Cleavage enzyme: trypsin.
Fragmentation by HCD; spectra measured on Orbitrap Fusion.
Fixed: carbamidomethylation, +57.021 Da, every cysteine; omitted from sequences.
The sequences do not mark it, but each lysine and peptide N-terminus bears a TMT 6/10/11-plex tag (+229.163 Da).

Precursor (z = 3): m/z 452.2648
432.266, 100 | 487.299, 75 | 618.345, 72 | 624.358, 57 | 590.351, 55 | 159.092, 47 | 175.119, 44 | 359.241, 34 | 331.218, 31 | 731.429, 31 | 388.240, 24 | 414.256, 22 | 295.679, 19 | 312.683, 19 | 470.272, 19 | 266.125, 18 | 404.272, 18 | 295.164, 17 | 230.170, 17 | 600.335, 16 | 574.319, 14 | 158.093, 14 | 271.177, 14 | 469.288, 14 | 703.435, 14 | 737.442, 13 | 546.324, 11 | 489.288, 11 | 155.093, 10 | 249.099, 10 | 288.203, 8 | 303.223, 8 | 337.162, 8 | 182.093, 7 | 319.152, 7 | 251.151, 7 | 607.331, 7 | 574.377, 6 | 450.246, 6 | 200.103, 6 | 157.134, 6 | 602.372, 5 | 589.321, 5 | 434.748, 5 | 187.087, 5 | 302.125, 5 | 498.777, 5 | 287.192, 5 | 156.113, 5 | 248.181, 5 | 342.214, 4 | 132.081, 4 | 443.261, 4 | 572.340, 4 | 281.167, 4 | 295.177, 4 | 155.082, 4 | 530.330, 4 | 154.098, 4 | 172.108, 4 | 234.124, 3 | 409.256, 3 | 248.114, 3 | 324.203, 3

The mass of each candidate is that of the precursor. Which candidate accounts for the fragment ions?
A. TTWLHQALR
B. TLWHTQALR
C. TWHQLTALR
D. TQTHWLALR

Answer A: TTWLHQALR. Tally of matched b and y ions: 13 for A, 7 for B, 6 for C and 5 for D.

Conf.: secure, 99%
Peak labels: y1 +R = 175.12 | y2 +L = 288.20 | y3 +A = 359.24 | y4 +Q = 487.30 | y5 +H = 624.36 | y5^2 = 312.68 | y6 +L = 737.44 | b1 +T = 331.22 | b2 +T = 432.27 | b3 +W = 618.35 | b4 +L = 731.43 | b5^2 +H = 434.75 | b6^2 +Q = 498.78 | y1-17 = 158.09 | y2-17 = 271.18 | y3-17 = 342.21 | y4-18 = 469.29 | y4-17 = 470.27 | y5-17 = 607.33 | b2-18 = 414.26 | b3-18 = 600.34 | a1 = 303.22 | a2 = 404.27 | a3 = 590.35 | a4 = 703.44 | internal-QA-28 = 172.11 | internal-QA = 200.10 | internal-LH = 251.15 | internal-HQ = 266.13 | internal-HQA = 337.16 | internal-LHQA = 450.25 | W immonium = 159.09 | cleaved tag = 230.17